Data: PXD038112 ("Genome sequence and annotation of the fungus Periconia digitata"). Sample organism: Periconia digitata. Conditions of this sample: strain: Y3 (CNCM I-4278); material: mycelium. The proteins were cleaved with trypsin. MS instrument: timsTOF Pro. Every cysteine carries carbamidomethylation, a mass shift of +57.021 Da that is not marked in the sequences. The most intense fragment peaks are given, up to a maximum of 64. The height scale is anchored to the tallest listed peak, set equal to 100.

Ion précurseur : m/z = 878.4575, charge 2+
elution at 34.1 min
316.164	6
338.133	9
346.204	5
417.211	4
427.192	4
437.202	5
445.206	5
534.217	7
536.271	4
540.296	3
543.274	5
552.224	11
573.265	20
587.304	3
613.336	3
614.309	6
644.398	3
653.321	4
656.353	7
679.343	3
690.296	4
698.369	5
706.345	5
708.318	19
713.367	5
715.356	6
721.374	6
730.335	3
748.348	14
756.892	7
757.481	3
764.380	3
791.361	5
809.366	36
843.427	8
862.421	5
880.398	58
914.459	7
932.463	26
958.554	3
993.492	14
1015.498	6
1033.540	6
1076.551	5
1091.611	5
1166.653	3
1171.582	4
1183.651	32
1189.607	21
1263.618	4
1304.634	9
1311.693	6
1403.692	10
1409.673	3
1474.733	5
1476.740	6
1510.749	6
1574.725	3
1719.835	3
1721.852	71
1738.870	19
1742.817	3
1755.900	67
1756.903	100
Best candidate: MLAEQPEAELVVLGEK
Certainty: probable, 90%
Mods: none
Formula: C77H130N18O26S
Calculated monoisotopic mass: 1754.9124 Da
Error: -6.8 ppm
Share of listed intensity explained: 34%
Bonds covered: 5 of 15
Protein match: ATP synthase subunit gamma (PDIGIT_LOCUS2127, A0A9W4U644)
Species: Periconia digitata
Neutral mass: 1754.900 Da
Stretches of unproven order: M1-A3, P6-E9, V11-K16
Fragment ions:
  316.164 b3
  417.211 a4
  427.192 b4-H2O
  445.206 b4
  573.265 b5
  644.398 y6
  656.353 y12++
  757.481 y7
  1166.653 y11-NH3
  1183.651 y11
  1311.693 y12
  1755.900 precursor
  1756.903 precursor isotope